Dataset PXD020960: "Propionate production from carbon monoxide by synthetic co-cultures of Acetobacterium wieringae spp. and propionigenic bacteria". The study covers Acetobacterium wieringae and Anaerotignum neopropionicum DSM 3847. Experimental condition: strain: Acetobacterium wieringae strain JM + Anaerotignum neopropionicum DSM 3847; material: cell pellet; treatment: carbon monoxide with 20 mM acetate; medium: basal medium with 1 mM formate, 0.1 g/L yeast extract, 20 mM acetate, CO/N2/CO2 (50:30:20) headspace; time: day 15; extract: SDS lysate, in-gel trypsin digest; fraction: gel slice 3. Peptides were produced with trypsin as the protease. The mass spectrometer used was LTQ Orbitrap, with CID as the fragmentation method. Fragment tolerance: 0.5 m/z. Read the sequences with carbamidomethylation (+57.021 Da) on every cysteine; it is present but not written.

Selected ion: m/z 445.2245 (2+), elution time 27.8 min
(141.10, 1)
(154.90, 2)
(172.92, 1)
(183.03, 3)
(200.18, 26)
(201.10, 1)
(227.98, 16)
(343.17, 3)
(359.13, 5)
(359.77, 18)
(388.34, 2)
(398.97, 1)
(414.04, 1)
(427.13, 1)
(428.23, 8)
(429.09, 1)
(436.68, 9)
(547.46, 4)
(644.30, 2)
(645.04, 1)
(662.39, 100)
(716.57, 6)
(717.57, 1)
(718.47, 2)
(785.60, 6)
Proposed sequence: NIDVWDK (95%)
Modifications: none
Formula: C40H60N10O13
Precursor mass error: +0.4 ppm
Intensity explained: 69%
Backbone bonds with an ion: 3 of 6
From protein: Ribosome hibernation promoting factor (yvyD, A0A136WIR5)
Precursor neutral mass: 888.434 Da
Labelled peaks:
(141.10, 1) "unknown"
(154.90, 2) "unknown"
(172.92, 1) "unknown"
(183.03, 3) "unknown"
(200.18, 26) "a2+"
(201.10, 1) "unknown"
(227.98, 16) "b2+"
(343.17, 3) "b3+"
(359.13, 5) "unknown"
(359.77, 18) "unknown"
(388.34, 2) "y6++"
(398.97, 1) "unknown"
(414.04, 1) "unknown"
(427.13, 1) "unknown"
(428.23, 8) "unknown"
(429.09, 1) "unknown"
(436.68, 9) "unknown"
(547.46, 4) "y4+"
(644.30, 2) "y5-H2O+"
(645.04, 1) "unknown"
(662.39, 100) "y5+"
(716.57, 6) "unknown"
(717.57, 1) "unknown"
(718.47, 2) "unknown"
(785.60, 6) "unknown"